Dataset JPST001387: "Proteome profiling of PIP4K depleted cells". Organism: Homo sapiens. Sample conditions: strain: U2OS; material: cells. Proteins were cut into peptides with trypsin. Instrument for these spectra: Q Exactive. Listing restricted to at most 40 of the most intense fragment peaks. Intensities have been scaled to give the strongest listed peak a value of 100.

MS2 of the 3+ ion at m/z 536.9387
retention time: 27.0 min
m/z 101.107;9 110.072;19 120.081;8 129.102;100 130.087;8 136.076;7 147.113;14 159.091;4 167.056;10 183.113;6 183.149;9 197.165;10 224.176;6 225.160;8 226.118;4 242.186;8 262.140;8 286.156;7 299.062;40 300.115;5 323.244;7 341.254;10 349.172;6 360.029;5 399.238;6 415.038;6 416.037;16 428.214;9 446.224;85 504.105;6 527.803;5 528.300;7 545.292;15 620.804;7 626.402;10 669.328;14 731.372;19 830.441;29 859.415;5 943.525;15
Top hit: LSAPPHFHFGQTNR - 0.60
Measured neutral mass: 1607.794 Da
Labelled peaks:
859.415 → y7
620.804 → y10(2+) +PHF
669.328 → y11(2+) +P
183.113 → b2-H2O
110.072 → imm H
120.081 → imm F